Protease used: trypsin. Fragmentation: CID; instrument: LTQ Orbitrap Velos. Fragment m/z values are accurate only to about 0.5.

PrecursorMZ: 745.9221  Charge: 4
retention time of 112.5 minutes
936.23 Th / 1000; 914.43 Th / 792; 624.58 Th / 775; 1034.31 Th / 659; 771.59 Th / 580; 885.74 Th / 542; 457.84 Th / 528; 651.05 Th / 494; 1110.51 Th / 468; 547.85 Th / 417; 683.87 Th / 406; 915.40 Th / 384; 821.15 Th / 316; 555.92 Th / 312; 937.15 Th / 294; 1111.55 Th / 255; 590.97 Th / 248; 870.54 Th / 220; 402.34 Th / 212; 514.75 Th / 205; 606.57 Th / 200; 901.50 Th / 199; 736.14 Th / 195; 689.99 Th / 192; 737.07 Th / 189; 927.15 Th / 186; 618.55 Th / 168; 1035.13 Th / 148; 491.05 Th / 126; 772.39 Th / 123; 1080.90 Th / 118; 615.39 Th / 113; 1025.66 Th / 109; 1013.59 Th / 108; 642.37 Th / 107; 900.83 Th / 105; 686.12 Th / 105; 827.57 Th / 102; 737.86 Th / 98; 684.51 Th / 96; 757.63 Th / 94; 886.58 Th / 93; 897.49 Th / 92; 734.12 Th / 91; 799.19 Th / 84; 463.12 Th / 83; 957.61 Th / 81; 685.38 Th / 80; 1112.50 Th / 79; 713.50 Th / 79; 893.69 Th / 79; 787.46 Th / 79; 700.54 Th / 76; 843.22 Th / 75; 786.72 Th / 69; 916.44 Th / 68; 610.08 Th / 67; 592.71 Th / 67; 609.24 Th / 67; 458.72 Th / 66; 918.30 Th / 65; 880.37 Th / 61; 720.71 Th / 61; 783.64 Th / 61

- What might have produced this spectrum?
  (tmt)-K(tmt)TDPWSLLAAVETPVPSDLQAQR (0.99)

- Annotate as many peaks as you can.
  402.34 [b3++]; 457.84 [y8++]; 555.92 [y10++]; 606.57 [y11++]; 615.39 [y5]; 700.54 [b8++]; 713.50 [y6-NH3]; 720.71 [y13++]; 736.14 [b9++]; 771.59 [b10++]; 821.15 [b11++]; 885.74 [b12++]; 897.49 [y8-NH3]; 914.43 [y8]; 915.40 [y8 isotope]; 927.15 [b13-H2O++]; 936.23 [b13++]; 1013.59 [y9]; 1034.31 [b15++]; 1110.51 [y10]; 1111.55 [y10 isotope]

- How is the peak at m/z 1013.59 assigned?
  The peak at m/z 1013.59 is y9: the last 9 residues (VPSDLQAQR), charge 1+.